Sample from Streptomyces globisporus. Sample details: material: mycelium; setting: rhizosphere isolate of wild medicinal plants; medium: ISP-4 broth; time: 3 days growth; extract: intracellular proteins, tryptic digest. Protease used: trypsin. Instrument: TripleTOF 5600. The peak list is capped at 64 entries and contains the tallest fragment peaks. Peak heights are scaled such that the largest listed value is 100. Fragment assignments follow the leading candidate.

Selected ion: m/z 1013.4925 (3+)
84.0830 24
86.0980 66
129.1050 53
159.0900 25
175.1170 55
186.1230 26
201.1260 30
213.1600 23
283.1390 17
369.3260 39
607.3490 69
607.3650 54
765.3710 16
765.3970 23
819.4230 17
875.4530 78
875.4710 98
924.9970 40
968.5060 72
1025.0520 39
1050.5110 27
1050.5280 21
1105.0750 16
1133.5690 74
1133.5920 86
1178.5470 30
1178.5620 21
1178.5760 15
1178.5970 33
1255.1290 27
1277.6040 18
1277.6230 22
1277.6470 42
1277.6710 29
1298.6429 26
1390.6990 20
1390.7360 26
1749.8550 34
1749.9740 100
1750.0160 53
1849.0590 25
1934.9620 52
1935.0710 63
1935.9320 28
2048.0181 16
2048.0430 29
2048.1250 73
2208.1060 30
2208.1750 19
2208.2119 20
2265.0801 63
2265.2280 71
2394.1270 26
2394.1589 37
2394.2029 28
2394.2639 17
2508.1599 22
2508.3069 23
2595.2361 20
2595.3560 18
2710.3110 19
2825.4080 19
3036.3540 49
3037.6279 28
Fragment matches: 175.1170 -> y1; 607.3490 -> y5; 819.4230 -> y7; 875.4710 -> y16^2; 924.9970 -> y17^2; 968.5060 -> y18^2; 1025.0520 -> y19^2; 1105.0750 -> y20^2; 1133.5920 -> y21^2; 1255.1290 -> y23^2; 1298.6429 -> y24^2; 213.1600 -> b2; 2595.2361 -> b24; 86.0980 -> immonium L/I
Proposed peptides:
1. VLDDSNEGC[Carbamidomethyl]LSVPTAYASLARPDYAVVR (90%)
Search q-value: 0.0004
Protein's organism: Streptomyces globisporus
Order taken from the database: V1-L2, N6-E7, P13-R21, P22-D23, A25-V27